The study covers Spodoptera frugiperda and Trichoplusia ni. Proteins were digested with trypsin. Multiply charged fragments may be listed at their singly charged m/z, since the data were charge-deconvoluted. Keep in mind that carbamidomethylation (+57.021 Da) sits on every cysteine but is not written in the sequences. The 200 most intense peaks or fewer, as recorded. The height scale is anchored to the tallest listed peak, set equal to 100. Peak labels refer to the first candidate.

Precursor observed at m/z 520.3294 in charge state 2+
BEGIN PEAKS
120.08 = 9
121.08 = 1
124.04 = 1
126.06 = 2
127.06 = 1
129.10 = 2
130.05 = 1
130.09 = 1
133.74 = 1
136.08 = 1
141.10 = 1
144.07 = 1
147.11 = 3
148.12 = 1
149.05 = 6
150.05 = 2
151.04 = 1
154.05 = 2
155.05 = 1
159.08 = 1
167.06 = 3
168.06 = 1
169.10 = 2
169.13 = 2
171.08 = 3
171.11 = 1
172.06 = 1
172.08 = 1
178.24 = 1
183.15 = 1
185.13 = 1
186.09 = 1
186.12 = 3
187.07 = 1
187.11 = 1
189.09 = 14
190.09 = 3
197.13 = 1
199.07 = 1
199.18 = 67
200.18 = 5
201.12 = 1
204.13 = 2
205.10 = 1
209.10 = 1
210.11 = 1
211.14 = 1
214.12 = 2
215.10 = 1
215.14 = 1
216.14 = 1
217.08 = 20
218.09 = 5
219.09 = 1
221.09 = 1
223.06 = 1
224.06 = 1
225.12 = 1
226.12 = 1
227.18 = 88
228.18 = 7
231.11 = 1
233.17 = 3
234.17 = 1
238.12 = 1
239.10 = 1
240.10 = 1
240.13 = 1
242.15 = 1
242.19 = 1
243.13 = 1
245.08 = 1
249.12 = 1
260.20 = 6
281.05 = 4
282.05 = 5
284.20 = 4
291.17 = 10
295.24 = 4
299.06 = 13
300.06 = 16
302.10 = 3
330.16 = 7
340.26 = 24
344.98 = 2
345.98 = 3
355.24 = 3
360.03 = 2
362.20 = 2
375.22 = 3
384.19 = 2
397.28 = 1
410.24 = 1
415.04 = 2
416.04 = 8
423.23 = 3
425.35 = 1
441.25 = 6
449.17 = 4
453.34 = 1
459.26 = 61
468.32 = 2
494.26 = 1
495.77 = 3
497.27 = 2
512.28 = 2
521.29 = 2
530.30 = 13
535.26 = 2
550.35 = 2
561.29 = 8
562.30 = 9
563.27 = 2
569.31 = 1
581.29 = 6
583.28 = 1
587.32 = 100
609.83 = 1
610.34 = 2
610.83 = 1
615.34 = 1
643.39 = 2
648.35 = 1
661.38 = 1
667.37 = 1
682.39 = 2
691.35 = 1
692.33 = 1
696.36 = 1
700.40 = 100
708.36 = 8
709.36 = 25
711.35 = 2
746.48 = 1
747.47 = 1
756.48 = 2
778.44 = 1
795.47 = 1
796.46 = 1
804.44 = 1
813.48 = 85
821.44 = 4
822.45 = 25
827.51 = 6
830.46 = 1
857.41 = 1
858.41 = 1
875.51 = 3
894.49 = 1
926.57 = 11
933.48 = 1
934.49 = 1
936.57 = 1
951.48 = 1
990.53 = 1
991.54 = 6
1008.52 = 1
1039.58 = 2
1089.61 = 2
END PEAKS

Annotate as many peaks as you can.
y8 700.40, y7 587.32, b2 227.18, y9 813.48, a2 199.18, y5 459.26, b3 340.26, y6 530.30, y10 926.57, y3 291.17, b2+i 228.18, a2+i 200.18, internal ILG 284.20, y2-H2O 186.12, y1 147.11, internal ILGA 355.24, y1-H2O 129.10, y2 204.13, y8-H2O 682.39, y6-H2O 512.28, y4 362.20, internal AP 169.10, internal LILG 397.28, y7-H2O 569.31, b4 453.34, y1-NH3 130.09, internal GAP 226.12, internal LGA 242.15, y9-H2O 795.47, a4 425.35, internal APA 240.13, y9-NH3 796.46, internal LG 171.11, internal AP-CO 141.10, y2-NH3 187.11, y1+i 148.12, internal AS 159.08

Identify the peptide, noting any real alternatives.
{"ILILGAPASGK": "high"}

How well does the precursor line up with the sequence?
Calculated m/z 520.3291 implies an error of +0.5 ppm.

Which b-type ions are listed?
b2, b3 and b4.